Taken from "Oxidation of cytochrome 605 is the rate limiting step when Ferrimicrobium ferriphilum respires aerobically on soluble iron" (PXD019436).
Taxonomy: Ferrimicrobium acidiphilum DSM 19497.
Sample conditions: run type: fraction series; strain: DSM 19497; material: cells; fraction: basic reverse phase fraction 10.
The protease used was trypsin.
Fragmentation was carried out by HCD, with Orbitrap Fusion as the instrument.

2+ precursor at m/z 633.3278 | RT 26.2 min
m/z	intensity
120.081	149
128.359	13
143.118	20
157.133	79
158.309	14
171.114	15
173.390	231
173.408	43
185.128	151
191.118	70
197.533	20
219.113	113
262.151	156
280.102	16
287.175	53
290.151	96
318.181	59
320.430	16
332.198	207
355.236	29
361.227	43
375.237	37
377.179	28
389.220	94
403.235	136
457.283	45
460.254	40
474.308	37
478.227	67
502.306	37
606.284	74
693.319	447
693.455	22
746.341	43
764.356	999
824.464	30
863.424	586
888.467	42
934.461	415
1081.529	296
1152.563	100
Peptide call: IAFAVASQTDSR
P(correct): 0.99
Elemental formula: C54H88N16O19 | Error: -0.1 ppm | Cleavages seen: 10 of 11 | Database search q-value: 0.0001 | Protein: DNA translocase SpoIIIE (spoIIIE, A0A0D8FYH9) | Location: 606-617 | Measured neutral mass: 1264.641 Da | Residues whose order the peaks leave open: S11-R12
Interpreted peaks: 262.151 = y2 +SR | 377.179 = y3 +D | 478.227 = y4 +T | 606.284 = y5 +Q | 693.319 = y6 +S | 764.356 = y7 +A | 863.424 = y8 +V | 934.461 = y9 +A | 1081.529 = y10 +F | 1152.563 = y11 +A | 185.128 = b2 +IA | 332.198 = b3 +F | 403.235 = b4 +A | 502.306 = b5 +V | 746.341 = y7-H2O | 157.133 = a2 | 375.237 = a4 | 474.308 = a5 | 143.118 = internal AV-CO | 171.114 = internal AV | 191.118 = internal AF-CO | 219.113 = internal AF | 290.151 = internal AFA | 318.181 = internal FAV | 389.220 = internal AFAV | 120.081 = F immonium